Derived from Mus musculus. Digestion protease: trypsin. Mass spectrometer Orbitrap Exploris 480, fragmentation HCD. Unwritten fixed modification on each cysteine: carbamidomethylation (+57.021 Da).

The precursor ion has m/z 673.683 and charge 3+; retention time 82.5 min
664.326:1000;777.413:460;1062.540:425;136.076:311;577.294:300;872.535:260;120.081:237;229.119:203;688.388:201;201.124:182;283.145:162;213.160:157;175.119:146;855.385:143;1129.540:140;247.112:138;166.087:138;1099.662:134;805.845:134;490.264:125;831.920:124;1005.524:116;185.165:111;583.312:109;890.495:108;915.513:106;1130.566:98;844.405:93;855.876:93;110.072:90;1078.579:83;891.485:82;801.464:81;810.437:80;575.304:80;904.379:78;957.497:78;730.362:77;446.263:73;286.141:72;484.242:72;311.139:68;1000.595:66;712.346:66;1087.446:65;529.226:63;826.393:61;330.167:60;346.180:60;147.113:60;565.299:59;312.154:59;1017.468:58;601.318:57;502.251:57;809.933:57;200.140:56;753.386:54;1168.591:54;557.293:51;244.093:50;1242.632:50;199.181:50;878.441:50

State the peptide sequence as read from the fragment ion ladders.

The precursor sits at m/z 673.683 with charge 3+, so the neutral mass is 2018.027 Da.

Beginning at water plus a proton (19.018), read the y ions from the C-terminus:
y1 175.119: +156.101 = R
y 490.264: +315.145 = residues not identified by this step
y 577.294: +87.030 = S
y 664.326: +87.032 = S
y 777.413: +113.087 = L/I
y 890.495: +113.082 = L/I
y 1005.524: +115.029 = D
y 1062.540: +57.016 = G
From the final y ion to the whole peptide (MH+): 956.49 = residues not identified by this step

With a proton (1.007) as the starting point, the b ladder from the N-terminus reads:
b2 229.119: +228.112 = a mass that would fit D + L/I, or E + V, or M + P
b3 330.167: +101.048 = T
b5 502.251: +172.084 = a mass that would fit A + T
b6 601.318: +99.067 = V
b7 730.362: +129.044 = E
b8 844.405: +114.043 = N
b9 957.497: +113.092 = L/I
b11 1129.540: +172.043 = a mass that would fit D + G
b12 1242.632: +113.092 = L/I

The steps fix <gap 228.112>T<gap 172.084>VENLGDLLSS<gap 315.145>R, where a mass stands for residues that they leave open. L = Leu or Ile.

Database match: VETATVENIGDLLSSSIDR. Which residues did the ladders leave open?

- VE: calculated 228.111, observed 228.112
- AT: calculated 172.085, observed 172.084
- SID: calculated 315.143, observed 315.145
Its calculated mass is 2018.017 Da, and the precursor gives 2018.027.

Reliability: 99%
Matched peaks:
175.12 y1 +R
490.26 y4 +SID
577.29 y5 +S
664.33 y6 +S
777.41 y7 +L
890.50 y8 +L
1005.52 y9 +D
1062.54 y10 +G
229.12 b2 +VE
330.17 b3 +T
502.25 b5 +AT
601.32 b6 +V
730.36 b7 +E
844.41 b8 +N
957.50 b9 +I
1129.54 b11 +GD
1242.63 b12 +L
312.15 b3-H2O
484.24 b5-H2O
583.31 b6-H2O
712.35 b7-H2O
826.39 b8-H2O
201.12 a2
244.09 int EN
286.14 int IGD